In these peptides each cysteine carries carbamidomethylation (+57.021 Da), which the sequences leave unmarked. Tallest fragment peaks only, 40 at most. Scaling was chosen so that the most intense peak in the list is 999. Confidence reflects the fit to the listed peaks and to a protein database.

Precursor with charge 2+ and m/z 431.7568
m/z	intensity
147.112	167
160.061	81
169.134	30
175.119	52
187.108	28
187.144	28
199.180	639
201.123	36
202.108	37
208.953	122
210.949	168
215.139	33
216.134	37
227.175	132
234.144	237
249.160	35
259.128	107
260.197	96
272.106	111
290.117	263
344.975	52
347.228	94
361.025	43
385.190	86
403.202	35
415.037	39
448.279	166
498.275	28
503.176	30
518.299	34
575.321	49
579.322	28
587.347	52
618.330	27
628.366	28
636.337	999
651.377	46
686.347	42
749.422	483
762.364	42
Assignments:
147.112	y1
234.144	y2
347.228	y3
448.279	y4
579.322	y5
636.337	y6
749.422	y7
227.175	b2
216.134	y2-H2O
618.330	y6-H2O
498.275	b5-H2O
199.180	a2
187.144	TL-CO internal
201.123	LS internal
215.139	TL internal
272.106	GMT-H2O internal
290.117	GMT internal
403.202	LGMT internal
Candidates:
- ILGMTLSK | 99%
PTMs: none
Formula: C38H71N9O11S
Matched intensity: 73%
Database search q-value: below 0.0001
From protein: histidine kinase (B9G79_11280, A0A1Z3N9I2)
Observed mass: 861.499 Da
Order taken from the database: none

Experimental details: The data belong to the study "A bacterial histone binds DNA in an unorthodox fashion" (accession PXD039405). Conditions of this sample: organism: Bdellovibrio bacteriovorus; material: cells; extract: whole cell extract; method: Q Exactive, HCD, 120 min gradient. Digestion enzyme: trypsin. Fragmented using HCD.